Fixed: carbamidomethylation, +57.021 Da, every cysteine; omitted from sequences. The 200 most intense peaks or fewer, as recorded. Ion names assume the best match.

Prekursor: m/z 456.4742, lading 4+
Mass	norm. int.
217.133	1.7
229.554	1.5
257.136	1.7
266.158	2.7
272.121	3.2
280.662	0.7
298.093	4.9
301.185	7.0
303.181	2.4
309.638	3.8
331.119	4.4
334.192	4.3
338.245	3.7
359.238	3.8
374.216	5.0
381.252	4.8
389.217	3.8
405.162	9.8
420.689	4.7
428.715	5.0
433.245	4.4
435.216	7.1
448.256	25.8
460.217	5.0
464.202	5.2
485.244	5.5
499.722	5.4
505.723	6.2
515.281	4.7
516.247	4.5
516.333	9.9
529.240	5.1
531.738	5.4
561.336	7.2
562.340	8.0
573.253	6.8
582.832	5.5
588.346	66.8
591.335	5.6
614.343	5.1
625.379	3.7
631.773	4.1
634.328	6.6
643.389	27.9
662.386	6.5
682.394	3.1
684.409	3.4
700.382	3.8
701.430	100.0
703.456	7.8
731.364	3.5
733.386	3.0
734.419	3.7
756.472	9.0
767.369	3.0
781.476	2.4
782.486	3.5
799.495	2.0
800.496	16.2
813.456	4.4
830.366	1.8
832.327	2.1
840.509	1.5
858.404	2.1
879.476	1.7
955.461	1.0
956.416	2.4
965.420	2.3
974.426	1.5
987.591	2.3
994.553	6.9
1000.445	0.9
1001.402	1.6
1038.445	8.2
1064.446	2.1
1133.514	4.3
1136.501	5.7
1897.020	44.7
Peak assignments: [(301.185, "y3 +GPK"), (448.256, "y4 +F"), (561.336, "y5 +L"), (662.386, "y6 +T"), (405.162, "b3 +PFC"), (767.369, "b6 +HKP"), (464.202, "b7^2+ +C"), (631.773, "b10^2+ +YAT"), (879.476, "y8-NH3"), (830.366, "b14-NH3^2+"), (217.133, "a2")]
Proposed peptide: PFCHKPCYATLFGPK
ID confidence: probable, 90%
PTMs: only the fixed ones; Elemental formula: C85H123N21O20S2; Calculated mass: 1821.8695 Da; Intensity explained: 13%; Cleavages seen: 7 of 14; From protein: Cysteine-rich protein 2 (CRIP2, P52943)

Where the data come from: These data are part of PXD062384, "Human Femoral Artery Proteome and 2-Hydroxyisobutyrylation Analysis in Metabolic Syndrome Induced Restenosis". Biological source: Homo sapiens. Cleavage enzyme: trypsin. Instrument for these spectra: timsTOF Pro. These are deconvoluted peaks, so an ion of higher charge, the precursor included, can appear at its 1+ m/z.